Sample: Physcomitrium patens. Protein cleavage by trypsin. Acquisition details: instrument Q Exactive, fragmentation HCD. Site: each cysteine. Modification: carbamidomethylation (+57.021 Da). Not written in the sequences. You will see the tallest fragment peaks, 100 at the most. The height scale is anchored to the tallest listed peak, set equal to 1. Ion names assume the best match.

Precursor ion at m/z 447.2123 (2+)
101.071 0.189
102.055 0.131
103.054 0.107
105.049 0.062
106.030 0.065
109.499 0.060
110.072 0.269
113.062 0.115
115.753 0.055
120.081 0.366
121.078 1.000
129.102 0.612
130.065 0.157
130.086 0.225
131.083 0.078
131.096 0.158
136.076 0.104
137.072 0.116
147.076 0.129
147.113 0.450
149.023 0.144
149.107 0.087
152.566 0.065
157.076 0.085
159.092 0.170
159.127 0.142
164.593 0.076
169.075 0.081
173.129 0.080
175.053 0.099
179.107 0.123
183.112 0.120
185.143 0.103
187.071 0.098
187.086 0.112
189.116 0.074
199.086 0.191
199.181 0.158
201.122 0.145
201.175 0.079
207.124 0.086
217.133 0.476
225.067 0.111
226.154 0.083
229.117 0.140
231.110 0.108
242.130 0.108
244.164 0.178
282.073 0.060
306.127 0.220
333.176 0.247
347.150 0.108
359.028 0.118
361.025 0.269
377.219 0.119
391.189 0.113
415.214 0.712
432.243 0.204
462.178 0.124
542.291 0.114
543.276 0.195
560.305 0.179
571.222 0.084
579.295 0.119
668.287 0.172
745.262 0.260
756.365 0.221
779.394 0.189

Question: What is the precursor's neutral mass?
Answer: Neutral mass = 2 × (m/z − 1.00728) = 892.410 Da.

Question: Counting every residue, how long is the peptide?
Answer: 7 residues in total.

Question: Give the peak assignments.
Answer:
m/z 147.113: y1
m/z 333.176: y3
m/z 432.243: y4
m/z 560.305: y5
m/z 462.178: b3
m/z 129.102: y1-H2O
m/z 130.086: y1-NH3
m/z 415.214: y4-NH3
m/z 542.291: y5-H2O
m/z 543.276: y5-NH3
m/z 306.127: a2
m/z 101.071: Imm-Q
m/z 102.055: Imm-E
m/z 159.092: Imm-W

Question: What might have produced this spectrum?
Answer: M(+15.99)WQVGEK
Confidence in the match: 95%
Next best: none

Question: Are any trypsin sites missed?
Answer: None.